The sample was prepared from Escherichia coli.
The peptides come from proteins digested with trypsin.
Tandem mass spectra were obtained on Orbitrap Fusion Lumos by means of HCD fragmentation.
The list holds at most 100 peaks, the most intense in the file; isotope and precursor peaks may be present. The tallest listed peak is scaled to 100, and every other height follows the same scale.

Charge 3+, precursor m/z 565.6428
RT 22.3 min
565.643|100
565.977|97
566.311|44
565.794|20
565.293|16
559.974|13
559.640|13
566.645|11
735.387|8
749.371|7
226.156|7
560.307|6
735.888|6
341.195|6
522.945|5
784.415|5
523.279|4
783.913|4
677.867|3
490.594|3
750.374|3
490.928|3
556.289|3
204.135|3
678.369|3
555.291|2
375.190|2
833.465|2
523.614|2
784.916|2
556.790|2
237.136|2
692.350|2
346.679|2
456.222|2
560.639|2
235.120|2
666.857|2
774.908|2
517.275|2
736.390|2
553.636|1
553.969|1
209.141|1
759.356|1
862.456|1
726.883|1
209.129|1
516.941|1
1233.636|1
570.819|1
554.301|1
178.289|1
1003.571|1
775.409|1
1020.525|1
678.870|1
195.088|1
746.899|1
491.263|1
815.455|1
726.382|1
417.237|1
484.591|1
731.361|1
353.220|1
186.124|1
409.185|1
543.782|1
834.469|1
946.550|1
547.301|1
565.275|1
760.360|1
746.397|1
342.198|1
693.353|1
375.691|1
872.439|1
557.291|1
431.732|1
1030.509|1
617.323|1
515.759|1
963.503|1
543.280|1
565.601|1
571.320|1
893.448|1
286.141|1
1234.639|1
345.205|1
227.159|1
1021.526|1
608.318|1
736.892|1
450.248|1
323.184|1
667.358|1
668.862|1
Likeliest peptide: KPHVNVGTIGHVDHGK - 99%
Modified residues: none
Formula: C74H119N25O21
Monoisotopic mass: 1693.9012 Da
Precursor error: +3.1 ppm
Bonds covered: 14 of 15
Source protein: Elongation factor Tu (tufA, P0A6N3)
Peptide ends: one end was not made by the enzyme
Fragment matches: 186.124: y2-H2O, 195.088: internal GH, 204.135: y2, 209.129: b2-NH3, 209.141: internal HV-CO, 226.156: b2, 227.159: b2 13C, 235.120: internal PH, 237.136: internal HV, 323.184: y3-H2O, 341.195: y3, 342.198: y3 13C, 345.205: b3-H2O, 346.679: y6^2+, 375.190: y7^2+, 375.691: y7^2+ 13C, 409.185: internal GHVD, 417.237: b8^2+, 431.732: y8^2+, 450.248: internal HVNV, 456.222: y4, 490.594: y14^3+, 490.928: y14^3+ 13C, 491.263: y14^3+ 13C2, 522.945: y15^3+, 523.279: y15^3+ 13C, 523.614: y15^3+ 13C2, 547.301: internal PHVNV, 555.291: y5, 559.640: prec-H2O^3+, 559.974: prec-H2O^3+ 13C, 560.307: prec-H2O^3+ 13C2, 560.639: prec-H2O^3+ 13C3, 565.643: prec^3+, 565.977: prec^3+ 13C, 566.311: prec^3+ 13C2, 566.645: prec^3+ 13C3, 570.819: b11^2+, 571.320: b11^2+ 13C, 608.318: y12-H2O^2+, 617.323: y12^2+, 666.857: y13^2+, 667.358: y13^2+ 13C, 668.862: b13-H2O^2+, 677.867: b13^2+, 678.369: b13^2+ 13C, 678.870: b13^2+ 13C2, 692.350: y6, 693.353: y6 13C, 726.382: y14-H2O^2+, 726.883: y14-H2O^2+ 13C, 731.361: y7-H2O, 735.387: y14^2+, 735.888: y14^2+ 13C, 736.390: y14^2+ 13C2, 736.892: y14^2+ 13C3, 746.397: b14^2+, 746.899: b14^2+ 13C, 749.371: y7, 750.374: y7 13C, 774.908: b15^2+, 775.409: b15^2+ 13C, 783.913: y15^2+, 784.415: y15^2+ 13C, 784.916: y15^2+ 13C2, 815.455: b8-H2O, 833.465: b8, 834.469: b8 13C, 862.456: y8, 946.550: b9, 963.503: y9, 1003.571: b10, 1020.525: y10, 1021.526: y10 13C, 1233.636: y12, 1234.639: y12 13C